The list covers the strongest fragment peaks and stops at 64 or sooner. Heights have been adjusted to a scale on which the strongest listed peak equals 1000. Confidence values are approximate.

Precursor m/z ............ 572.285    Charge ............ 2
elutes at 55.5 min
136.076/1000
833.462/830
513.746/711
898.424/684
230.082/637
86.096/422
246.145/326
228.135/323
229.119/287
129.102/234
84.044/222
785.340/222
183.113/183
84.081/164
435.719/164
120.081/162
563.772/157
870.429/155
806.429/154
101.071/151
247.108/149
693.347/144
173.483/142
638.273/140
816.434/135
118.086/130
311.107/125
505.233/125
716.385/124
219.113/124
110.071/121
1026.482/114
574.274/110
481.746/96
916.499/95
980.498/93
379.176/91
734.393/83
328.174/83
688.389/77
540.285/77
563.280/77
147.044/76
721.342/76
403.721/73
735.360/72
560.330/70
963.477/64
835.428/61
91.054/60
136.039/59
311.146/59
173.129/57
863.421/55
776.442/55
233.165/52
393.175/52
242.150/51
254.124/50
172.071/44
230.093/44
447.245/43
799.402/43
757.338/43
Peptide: YM(ox)GNRFIQV (confidence 99%)
Mods: oxidation on M2; Theoretical neutral mass: 1142.5543 Da; Backbone bonds with an ion: 7 of 8; From protein: RNA-binding protein 12 (RBM12, Q9NTZ6); Taxon: Homo sapiens; Neutral mass: 1142.555 Da
Interpreted peaks:
Imm-Q-NH3 84.044
Imm-L/I 86.096
Imm-Q 101.071
y1 118.086
Imm-F 120.081
Imm-Y 136.076
int GN 172.071
y2-H2O 228.135
y2-NH3 229.119
int IQ 242.150
y2 246.145
b2-CH4SO 247.108
b2 311.107
int GNR 328.174
b6++ 393.175
b8-NH3++ 505.233
b8++ 513.746
precursor-CH4SO++ 540.285
precursor-H2O++ 563.280
precursor-NH3++ 563.772
b5-CH4SO 574.274
b5 638.273
b6-CH4SO 721.342
y6 776.442
b6 785.340
y7-NH3 816.434
y7 833.462
a7 870.429
b7 898.424
y8-CH4SO 916.499
y8-NH3 963.477
y8 980.498
b8 1026.482

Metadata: Sample: Homo sapiens. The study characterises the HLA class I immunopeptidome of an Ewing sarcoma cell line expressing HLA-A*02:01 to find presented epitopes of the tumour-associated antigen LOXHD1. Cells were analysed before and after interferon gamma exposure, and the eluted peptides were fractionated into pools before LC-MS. The sample: run type: fraction series; strain: SK-N-MC expressing HLA-A*02:01; material: cells; health: Ewing sarcoma; treatment: interferon gamma; dose: 100 IU/mL; time: 24 h; extract: HLA class I peptides (bb7.2 immunoprecipitation); fraction: 2. Was there a digestion step? No, the peptides were measured without protease treatment. Precursors were fragmented using HCD; instrument: Orbitrap Fusion.